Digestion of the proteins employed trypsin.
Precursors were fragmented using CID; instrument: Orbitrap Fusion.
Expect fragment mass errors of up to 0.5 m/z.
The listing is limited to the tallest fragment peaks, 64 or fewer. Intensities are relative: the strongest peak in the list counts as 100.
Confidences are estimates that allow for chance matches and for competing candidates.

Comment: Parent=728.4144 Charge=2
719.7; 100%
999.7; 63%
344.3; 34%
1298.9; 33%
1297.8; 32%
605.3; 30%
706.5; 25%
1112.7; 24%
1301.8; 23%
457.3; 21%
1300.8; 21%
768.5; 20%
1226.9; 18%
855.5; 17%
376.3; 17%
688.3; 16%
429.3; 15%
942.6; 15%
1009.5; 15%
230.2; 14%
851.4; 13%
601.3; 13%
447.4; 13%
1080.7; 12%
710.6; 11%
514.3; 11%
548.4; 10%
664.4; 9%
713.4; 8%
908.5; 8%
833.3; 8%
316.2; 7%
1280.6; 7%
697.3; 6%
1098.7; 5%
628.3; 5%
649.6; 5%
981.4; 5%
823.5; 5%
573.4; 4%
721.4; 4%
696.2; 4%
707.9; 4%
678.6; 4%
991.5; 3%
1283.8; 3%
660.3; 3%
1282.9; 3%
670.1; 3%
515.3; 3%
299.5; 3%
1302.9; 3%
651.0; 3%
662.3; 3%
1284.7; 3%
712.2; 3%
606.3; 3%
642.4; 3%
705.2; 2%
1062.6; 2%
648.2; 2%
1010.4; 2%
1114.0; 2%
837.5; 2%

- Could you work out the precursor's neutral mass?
  1454.814 Da [(m/z − 1.00728) × 2].

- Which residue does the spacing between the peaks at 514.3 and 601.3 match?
  It works out to 87.0, which fits serine (S) (residue mass 87.0).

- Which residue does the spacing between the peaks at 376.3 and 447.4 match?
  Difference 71.1, in line with alanine (A) (residue mass 71.0).

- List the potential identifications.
  (tmt)-NLGSSYGTAK(tmt)
Conf.: 0.99

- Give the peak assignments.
  316.2 (a1) | 344.3 (b1) | 376.3 (y1) | 429.3 (a2 or y2-18) | 447.4 (y2) | 457.3 (b2) | 514.3 (b3) | 515.3 (b3+i) | 548.4 (y3) | 573.4 (a4) | 601.3 (b4) | 605.3 (y4) | 606.3 (y4+i) | 688.3 (b5) | 719.7 (p-18^2) | 768.5 (y5) | 823.5 (a6) | 837.5 (y6-18) | 851.4 (b6) | 855.5 (y6) | 908.5 (b7) | 942.6 (y7) | 991.5 (b8-18) | 999.7 (y8) | 1009.5 (b8) | 1010.4 (b8+i) | 1062.6 (b9-18) | 1080.7 (b9) | 1112.7 (y9)

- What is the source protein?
  V-type proton ATPase proteolipid subunit (PAPYR_8582, A0ABQ8UAF8), residues 28 to 37.

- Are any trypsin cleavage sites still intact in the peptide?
  Count: 0.

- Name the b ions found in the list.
  b1, b2, b3, b4, b5, b6, b7, b8 and b9.